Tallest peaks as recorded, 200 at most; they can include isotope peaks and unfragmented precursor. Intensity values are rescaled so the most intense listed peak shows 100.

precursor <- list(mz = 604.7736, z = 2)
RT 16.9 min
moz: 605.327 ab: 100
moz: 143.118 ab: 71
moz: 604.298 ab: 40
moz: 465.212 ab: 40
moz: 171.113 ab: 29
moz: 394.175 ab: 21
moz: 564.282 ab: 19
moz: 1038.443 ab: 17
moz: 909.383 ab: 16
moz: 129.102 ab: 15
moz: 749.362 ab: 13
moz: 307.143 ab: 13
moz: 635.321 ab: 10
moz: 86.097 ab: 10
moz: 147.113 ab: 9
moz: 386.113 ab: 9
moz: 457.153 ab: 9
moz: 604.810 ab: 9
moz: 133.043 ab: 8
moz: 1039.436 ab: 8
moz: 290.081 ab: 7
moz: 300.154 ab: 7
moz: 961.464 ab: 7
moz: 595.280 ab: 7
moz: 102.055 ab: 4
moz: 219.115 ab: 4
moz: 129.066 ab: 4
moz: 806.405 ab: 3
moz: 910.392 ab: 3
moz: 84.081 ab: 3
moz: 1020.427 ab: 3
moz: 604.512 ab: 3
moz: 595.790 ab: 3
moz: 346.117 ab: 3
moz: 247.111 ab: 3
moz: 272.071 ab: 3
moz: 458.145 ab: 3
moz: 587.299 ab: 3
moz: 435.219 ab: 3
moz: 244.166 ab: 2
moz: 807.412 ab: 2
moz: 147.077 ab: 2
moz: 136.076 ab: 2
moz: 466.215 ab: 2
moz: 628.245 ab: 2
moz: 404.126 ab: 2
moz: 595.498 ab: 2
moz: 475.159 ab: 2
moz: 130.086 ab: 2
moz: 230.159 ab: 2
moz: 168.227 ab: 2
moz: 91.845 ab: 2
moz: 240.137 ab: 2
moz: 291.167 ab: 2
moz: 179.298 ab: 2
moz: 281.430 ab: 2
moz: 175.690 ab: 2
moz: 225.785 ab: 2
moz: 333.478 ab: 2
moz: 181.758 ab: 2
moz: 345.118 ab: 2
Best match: GIEC(+57.02)NAVASC(+57.02)K (high, 99%)
Elemental formula: C47H81N15O18S2 | Theoretical neutral mass: 1207.5325 Da | Explained intensity: 59% | Bond coverage: 9 of 10 | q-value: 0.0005 | Source protein: NodB homology domain-containing protein (PSYICH_LOCUS74, A0A9P0CCV0) | Protein positions: 235-245 | Protein's organism: Psylliodes chrysocephalus | Stretches of unproven order: G1-I2
Marked peaks: y1 147.113; y2 307.143; y3 394.175; y4 465.212; y5 564.282; y6 635.321; y7 749.362; y8 909.383; y9 1038.443; b2 171.113; b3 300.154; y1-H2O 129.102; y1-NH3 130.086; y9-H2O 1020.427; b6-NH3 628.245; a2 143.118; int(EC(+57.02)-H2O) 272.071; int(EC(+57.02)) 290.081; int(C(+57.02)NA) 346.117; int(EC(+57.02)N-H2O) 386.113; int(EC(+57.02)N) 404.126; int(EC(+57.02)NA) 475.159; imm(K-NH3) 84.081; imm(L/I) 86.097; imm(E) 102.055; imm(C(cam)) 133.043; y4 13C 466.215; y8 13C 910.392

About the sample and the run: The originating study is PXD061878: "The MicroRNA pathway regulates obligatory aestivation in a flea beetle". Sample organism: Psylliodes chrysocephalus. Recorded for this sample: material: whole body, adult females (pool of 4). The protease used was trypsin. Spectra from Q Exactive, fragmentation method HCD.